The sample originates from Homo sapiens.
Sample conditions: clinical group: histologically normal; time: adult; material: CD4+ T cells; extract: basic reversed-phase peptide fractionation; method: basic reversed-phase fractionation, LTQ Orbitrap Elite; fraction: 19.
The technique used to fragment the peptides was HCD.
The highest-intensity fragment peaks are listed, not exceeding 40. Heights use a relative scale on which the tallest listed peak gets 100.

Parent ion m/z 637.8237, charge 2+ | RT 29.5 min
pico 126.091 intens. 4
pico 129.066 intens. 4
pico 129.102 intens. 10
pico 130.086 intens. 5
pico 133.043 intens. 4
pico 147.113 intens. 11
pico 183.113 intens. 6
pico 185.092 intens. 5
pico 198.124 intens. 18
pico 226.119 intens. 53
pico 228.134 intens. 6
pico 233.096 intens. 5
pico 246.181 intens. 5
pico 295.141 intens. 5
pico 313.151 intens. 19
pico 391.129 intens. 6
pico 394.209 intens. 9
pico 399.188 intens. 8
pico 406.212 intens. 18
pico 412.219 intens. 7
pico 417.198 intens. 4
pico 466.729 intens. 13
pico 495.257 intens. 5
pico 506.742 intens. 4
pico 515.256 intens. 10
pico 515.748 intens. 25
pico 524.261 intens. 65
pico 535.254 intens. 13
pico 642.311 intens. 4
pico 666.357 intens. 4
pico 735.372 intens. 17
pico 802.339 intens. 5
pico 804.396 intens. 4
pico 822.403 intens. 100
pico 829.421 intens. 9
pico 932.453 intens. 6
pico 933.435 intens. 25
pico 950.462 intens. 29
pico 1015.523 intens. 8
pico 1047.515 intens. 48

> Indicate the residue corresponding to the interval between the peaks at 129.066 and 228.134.
A residue mass of 99.068, that of valine (V), matches the observed gap of 99.068.

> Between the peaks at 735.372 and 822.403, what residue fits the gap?
Difference 87.031, in line with serine (S) (residue mass 87.032).

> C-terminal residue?
Residue: lysine (K).

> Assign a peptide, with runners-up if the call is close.
1. AGVPQSVTEC(+57.02)VK, secure

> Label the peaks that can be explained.
y7 822.403; y9^2 524.261; internal-PQ 226.119; y9 1047.515; y8 950.462; y8-17 933.435; y9-17^2 515.748; internal-PQS 313.151; y3 406.212; internal-PQ-28 198.124; y6 735.372; y4 535.254; y8-18^2 466.729; y1 147.113; y1-18 129.102; y9-18^2 515.256; internal-VPQS 412.219; y8-18 932.453; internal-TEC(+57.02) 391.129; b3 228.134; y1-17 130.086; y2 246.181; internal-PQS-18 295.141; immonium C(cam) 133.043; b2 129.066; internal-PQSVTE 642.311; y7-18 804.396; internal-SVTE 417.198